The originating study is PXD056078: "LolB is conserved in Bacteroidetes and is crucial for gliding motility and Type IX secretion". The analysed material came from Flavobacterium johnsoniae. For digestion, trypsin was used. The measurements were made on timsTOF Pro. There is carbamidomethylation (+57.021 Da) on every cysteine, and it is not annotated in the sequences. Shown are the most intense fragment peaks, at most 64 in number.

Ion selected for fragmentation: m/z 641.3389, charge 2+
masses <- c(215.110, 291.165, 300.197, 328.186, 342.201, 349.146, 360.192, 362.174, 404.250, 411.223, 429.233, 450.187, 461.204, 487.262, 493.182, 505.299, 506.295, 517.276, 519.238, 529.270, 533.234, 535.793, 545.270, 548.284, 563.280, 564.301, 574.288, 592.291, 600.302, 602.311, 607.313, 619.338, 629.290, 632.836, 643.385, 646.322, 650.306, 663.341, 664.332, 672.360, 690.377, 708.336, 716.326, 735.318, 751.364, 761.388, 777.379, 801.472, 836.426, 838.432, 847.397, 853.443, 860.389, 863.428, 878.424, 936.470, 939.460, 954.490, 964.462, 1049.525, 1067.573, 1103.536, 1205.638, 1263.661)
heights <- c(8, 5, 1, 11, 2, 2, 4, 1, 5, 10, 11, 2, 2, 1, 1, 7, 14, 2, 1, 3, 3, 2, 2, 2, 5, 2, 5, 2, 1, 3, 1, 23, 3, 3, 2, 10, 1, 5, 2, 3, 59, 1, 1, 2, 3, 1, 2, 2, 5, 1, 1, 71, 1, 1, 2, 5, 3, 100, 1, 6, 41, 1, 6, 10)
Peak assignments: 291.165 = y3 | 300.197 = a3 | 328.186 = b3 | 404.250 = y4 | 411.223 = b4-H2O | 429.233 = b4 | 505.299 = y5 | 564.301 = a5 | 574.288 = b5-H2O | 592.291 = b5 | 602.311 = y6-NH3 | 619.338 = y6 | 663.341 = b6 | 672.360 = y7-H2O | 690.377 = y7 | 777.379 = b7 | 836.426 = y8-NH3 | 853.443 = y8 | 878.424 = b8 | 936.470 = y9-H2O | 954.490 = y9 | 1067.573 = y10
First choice: DVITYANTLSGK
Confidence: 0.99
Theoretical neutral mass: 1280.6612 Da; Mass error: +1.6 ppm; Explained intensity: 75%; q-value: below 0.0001; Protein match: Carbohydrate family 9 binding domain-like (SAMN05444388_101140, A0A1M5FWE4); Residues: 673-684; Organism: Flavobacterium johnsoniae; Neutral mass: 1280.663 Da; Stretches of unproven order: D1-V2, S10-K12